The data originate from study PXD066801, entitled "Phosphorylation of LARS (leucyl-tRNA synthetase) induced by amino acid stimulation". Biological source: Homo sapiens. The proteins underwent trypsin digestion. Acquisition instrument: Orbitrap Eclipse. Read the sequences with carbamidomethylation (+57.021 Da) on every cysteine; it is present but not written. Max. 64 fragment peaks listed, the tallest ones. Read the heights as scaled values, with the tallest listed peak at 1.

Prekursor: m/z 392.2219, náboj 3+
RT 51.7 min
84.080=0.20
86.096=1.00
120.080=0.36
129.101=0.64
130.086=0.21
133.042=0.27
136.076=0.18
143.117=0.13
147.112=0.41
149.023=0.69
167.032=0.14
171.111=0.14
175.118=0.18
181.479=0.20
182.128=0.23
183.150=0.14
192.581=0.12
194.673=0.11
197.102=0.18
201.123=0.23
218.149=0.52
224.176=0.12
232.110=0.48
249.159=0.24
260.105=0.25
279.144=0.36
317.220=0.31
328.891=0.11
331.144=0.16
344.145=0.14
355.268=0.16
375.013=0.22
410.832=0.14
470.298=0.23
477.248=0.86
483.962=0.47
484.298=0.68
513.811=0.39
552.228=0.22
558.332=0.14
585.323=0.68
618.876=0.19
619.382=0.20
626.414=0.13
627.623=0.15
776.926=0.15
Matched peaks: 147.112 y_1; 218.149 y_2; 317.220 y_3; 477.248 y_4; 355.268 b_3; 470.298 b_4; 585.323 b_5; 129.101 y_1-H2O; 130.086 y_1-NH3; 201.123 y_2-NH3; 224.176 b_2-H2O; 331.144 int CVA; 344.145 int LDD; 84.080 imm. K-NH3; 86.096 imm. L/I; 133.042 imm. C(cam)
Candidate: KILDDICVAK 0.99
PTMs: only the fixed ones | Monoisotopic mass: 1173.6427 Da | Precursor mass error: +1.0 ppm | Cleavages seen: 7 of 9 | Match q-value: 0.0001 | Protein match: Lysine--tRNA ligase (KARS1, Q15046) | Protein positions: 421-430 | Protein's organism: Homo sapiens | Residues whose order the peaks leave open: K1-L3